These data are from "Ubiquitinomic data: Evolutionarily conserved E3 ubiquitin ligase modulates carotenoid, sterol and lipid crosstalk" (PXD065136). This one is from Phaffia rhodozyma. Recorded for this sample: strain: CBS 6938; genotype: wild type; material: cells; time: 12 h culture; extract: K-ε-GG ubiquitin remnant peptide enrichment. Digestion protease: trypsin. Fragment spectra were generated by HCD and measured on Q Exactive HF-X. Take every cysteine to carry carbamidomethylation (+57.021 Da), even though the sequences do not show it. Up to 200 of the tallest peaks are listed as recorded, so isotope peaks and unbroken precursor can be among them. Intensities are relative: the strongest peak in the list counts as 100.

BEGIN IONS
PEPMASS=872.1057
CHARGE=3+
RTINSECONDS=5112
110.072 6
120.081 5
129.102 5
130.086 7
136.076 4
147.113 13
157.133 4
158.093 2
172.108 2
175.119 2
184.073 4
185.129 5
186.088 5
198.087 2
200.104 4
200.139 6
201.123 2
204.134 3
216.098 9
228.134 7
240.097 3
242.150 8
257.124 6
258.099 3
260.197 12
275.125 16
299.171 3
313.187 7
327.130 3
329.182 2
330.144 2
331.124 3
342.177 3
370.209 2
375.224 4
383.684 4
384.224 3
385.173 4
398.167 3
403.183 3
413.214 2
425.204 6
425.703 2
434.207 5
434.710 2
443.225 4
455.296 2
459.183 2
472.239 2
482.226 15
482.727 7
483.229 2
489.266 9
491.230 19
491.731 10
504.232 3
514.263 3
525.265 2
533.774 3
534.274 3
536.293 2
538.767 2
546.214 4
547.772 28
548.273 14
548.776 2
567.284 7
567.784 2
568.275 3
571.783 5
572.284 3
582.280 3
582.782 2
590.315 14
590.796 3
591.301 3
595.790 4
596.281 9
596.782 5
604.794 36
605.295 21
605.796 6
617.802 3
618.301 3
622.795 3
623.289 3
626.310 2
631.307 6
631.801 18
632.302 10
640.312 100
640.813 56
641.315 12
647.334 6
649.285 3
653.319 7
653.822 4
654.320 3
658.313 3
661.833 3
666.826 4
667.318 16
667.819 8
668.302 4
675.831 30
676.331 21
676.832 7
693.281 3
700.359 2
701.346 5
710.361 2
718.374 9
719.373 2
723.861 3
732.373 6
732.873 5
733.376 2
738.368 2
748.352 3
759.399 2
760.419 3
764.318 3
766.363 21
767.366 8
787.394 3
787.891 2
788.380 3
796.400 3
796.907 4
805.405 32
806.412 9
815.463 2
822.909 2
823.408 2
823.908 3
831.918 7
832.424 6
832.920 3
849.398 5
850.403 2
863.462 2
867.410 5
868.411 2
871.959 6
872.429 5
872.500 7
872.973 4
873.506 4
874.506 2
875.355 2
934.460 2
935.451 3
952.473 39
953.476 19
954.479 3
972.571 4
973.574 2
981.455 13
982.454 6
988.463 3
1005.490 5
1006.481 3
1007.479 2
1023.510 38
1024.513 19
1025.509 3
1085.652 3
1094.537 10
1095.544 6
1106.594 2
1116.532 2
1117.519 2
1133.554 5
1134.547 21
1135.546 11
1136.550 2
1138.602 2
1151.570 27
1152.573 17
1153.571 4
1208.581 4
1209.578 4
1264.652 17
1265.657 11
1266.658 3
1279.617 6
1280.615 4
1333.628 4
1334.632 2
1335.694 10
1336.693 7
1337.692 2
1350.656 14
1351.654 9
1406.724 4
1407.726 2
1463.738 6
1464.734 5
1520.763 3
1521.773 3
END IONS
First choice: HHQTYVTNLNAAIQAFSQTNDIK
Conf.: 0.99
Modifications: none | Chemical formula: C114H176N34O37 | Error: +0.7 ppm | Matched intensity: 88% | Bonds covered: 20 of 22 | From protein: Superoxide dismutase (A0A0F7SJJ7) | Protein positions: 32-54 | Organism: Phaffia rhodozyma | Measured neutral mass: 2613.295 Da | Order not fixed by the main ion series: Y5-V6
Peak labels: 147.113: y1, 260.197: y2, 375.224: y3, 489.266: y4, 590.315: y5, 718.374: y6, 805.405: y7, 952.473: y8, 1023.510: y9, 1151.570: y10, 1264.652: y11, 1335.694: y12, 1406.724: y13, 1520.763: y14, 275.125: b2, 403.183: b3, 504.232: b4, 766.363: b6, 383.684: b6^2, 867.410: b7, 434.207: b7^2, 981.455: b8, 491.230: b8^2, 1094.537: b9, 547.772: b9^2, 1208.581: b10, 604.794: b10^2, 1279.617: b11, 640.312: b11^2, 1350.656: b12, 675.831: b12^2, 1463.738: b13, 732.373: b13^2, 796.400: b14^2, 831.918: b15^2, 129.102: y1-H2O, 130.086: y1-NH3, 472.239: y4-NH3, 700.359: y6-H2O, 701.346: y6-NH3, 787.394: y7-H2O, 788.380: y7-NH3, 934.460: y8-H2O, 935.451: y8-NH3, 1005.490: y9-H2O, 1006.481: y9-NH3, 1133.554: y10-H2O, 1134.547: y10-NH3, 567.284: y10-H2O^2, 385.173: b3-H2O, 649.285: b5-H2O, 748.352: b6-H2O, 849.398: b7-H2O, 425.204: b7-H2O^2, 482.226: b8-H2O^2, 538.767: b9-H2O^2, 595.790: b10-H2O^2, 596.281: b10-NH3^2, 631.307: b11-H2O^2, 631.801: b11-NH3^2, 1333.628: b12-NH3, 666.826: b12-H2O^2, 667.318: b12-NH3^2, 723.861: b13-NH3^2, 822.909: b15-H2O^2, 738.368: a6, 157.133: internal AI-CO, 158.093: internal NA-CO, 172.108: internal QA-CO, 185.129: internal AI, 186.088: internal NA, 198.087: internal TN-H2O, 200.104: internal QA, 200.139: internal NL-CO, 201.123: internal VT, 216.098: internal TN, 228.134: internal NL, 242.150: internal IQ, 257.124: internal NAA, 299.171: internal LNA, 313.187: internal AIQ, 329.182: internal TNL, 331.124: internal TND, 342.177: internal NLN, 370.209: internal LNAA, 384.224: internal AAIQ, 413.214: internal NLNA, 443.225: internal TNLN, 459.183: internal QTND, 110.072: imm. H, 120.081: imm. F, 136.076: imm. Y, 425.703: b7-H2O^2+i, 434.710: b7^2+i, 482.727: b8-H2O^2+i, 483.229: b8-H2O^2+2i, 491.731: b8^2+i, 548.273: b9^2+i, 548.776: b9^2+2i, 567.784: y10-H2O^2+i, 596.782: b10-NH3^2+i, 605.295: b10^2+i, 605.796: b10^2+2i, 632.302: b11-NH3^2+i, 640.813: b11^2+i, 641.315: b11^2+2i, 667.819: b12-NH3^2+i, 676.331: b12^2+i, 676.832: b12^2+2i, 719.373: y6+i, 732.873: b13^2+i, 733.376: b13^2+2i, 767.366: b6+i, 796.907: b14^2+i, 806.412: y7+i, 823.408: b15-H2O^2+i, 823.908: b15-H2O^2+2i, 832.424: b15^2+i, 832.920: b15^2+2i, 850.403: b7-H2O+i, 868.411: b7+i, 953.476: y8+i, 954.479: y8+2i, 982.454: b8+i, 1007.479: y9-NH3+i, 1024.513: y9+i, 1025.509: y9+2i, 1095.544: b9+i, 1135.546: y10-NH3+i, 1136.550: y10-NH3+2i, 1152.573: y10+i, 1153.571: y10+2i, 1209.578: b10+i, 1265.657: y11+i, 1266.658: y11+2i, 1280.615: b11+i, 1334.632: b12-NH3+i, 1336.693: y12+i, 1337.692: y12+2i, 1351.654: b12+i, 1407.726: y13+i, 1464.734: b13+i, 1521.773: y14+i